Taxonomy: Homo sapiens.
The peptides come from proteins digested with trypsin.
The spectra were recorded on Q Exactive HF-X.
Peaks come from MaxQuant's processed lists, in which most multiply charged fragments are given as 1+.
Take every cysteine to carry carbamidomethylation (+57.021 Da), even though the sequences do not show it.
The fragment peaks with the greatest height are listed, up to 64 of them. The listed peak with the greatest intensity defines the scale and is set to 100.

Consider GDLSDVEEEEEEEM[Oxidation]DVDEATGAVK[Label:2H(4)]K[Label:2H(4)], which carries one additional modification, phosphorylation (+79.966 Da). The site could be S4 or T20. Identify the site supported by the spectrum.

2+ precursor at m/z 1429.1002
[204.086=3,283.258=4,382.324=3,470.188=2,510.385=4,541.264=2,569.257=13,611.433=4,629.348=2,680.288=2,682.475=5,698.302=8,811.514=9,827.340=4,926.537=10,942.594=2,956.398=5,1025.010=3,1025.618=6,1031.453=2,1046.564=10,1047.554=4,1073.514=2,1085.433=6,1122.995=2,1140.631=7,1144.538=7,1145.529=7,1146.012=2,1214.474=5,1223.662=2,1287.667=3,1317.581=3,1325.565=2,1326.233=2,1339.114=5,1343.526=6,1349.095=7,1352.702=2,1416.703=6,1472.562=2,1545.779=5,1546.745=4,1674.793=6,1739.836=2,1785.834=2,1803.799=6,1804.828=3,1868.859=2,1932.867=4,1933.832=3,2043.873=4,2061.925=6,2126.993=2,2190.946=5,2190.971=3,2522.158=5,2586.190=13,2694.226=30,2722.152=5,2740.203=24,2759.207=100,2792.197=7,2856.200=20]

Placement on S4 fits y(8) at 811.514, y(9) at 926.537 and y(20)++ at 1145.529; placement on T20 does not. It is on S4, making the peptide GDLS[Phospho]DVEEEEEEEM[Oxidation]DVDEATGAVK[Label:2H(4)]K[Label:2H(4)].

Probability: 0.99
Identified fragments:
b(6)-H3PO4: 569.26
y(9): 926.54
y(8): 811.51
b(7)-H3PO4: 698.30
y(20)++: 1145.53
y(11): 1140.63
y(10): 1025.62
b(10)-H3PO4: 1085.43
y(13): 1416.70
y(18): 2061.93
b(12)-H3PO4: 1343.53
y(15): 1674.79
b(11)-H3PO4: 1214.47
y(7): 682.48
y(14): 1545.78
b(9)-H3PO4: 956.40
y(6): 611.43
b(8)-H3PO4: 827.34
y(17): 1932.87
y(2): 283.26
y(5): 510.39
y(12): 1287.67
y(3): 382.32
y(19): 2190.97
y(16)-H2O: 1785.83
b(5)-H3PO4: 470.19
b(13)-H3PO4: 1472.56
y(16)-CH4SO: 1739.84
y(12)-CH4SO: 1223.66
y(18)++: 1031.45